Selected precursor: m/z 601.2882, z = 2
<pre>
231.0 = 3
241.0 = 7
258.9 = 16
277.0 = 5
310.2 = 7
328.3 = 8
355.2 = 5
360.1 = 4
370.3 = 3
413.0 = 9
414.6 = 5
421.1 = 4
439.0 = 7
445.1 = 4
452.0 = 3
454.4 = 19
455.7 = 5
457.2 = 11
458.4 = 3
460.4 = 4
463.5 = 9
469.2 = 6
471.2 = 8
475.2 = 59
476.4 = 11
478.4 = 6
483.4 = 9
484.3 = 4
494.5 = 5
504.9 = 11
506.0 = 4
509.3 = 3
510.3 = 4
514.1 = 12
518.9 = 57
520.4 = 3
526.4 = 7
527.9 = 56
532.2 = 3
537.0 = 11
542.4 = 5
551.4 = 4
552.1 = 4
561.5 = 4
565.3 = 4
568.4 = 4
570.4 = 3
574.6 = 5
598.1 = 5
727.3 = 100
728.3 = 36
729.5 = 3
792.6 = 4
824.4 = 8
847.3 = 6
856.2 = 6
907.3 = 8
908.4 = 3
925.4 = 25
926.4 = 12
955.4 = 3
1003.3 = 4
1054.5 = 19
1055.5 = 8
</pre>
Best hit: VVRGADEPTEE
Confidence in the match: 99%
Not ruled out: none
Modifications: none; Formula: C49H80N14O21; Calculated monoisotopic mass: 1200.5622 Da; Error: -0.3 ppm; Explained intensity: 67%; Cleavages seen: 7 of 10; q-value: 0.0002; Organism: Schizosaccharomyces pombe; Precursor neutral mass: 1200.562 Da; Residues the ladder does not order: G4-A5, D6-E7
Assigned peaks: 727.3 b7, 475.2 y4, 518.9 b10-H2O^2+, 527.9 b10^2+, 728.3 b7 isotope, 925.4 b9, 1054.5 b10, 454.4 b9-H2O^2+, 926.4 b9 isotope, 457.2 y4-H2O, 413.0 b8^2+, 463.5 b9^2+, 483.4 b5, 1055.5 b10 isotope, 824.4 b8, 907.3 b9-H2O, 847.3 y8, 355.2 b3, 277.0 y2, 1003.3 y9, 484.3 b5 isotope, 360.1 y3-H2O

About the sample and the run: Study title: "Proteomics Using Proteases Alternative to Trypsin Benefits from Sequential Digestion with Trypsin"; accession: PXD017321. The specimen is from Schizosaccharomyces pombe OY26. Experimental condition: strain: oy26; material: whole cell lysate; extract: in-gel digest with GluC. The proteins underwent Glu-C digestion. Fragmentation: CID; instrument: LTQ Orbitrap Elite. Low-resolution MS/MS; allow 0.5 m/z on fragment masses.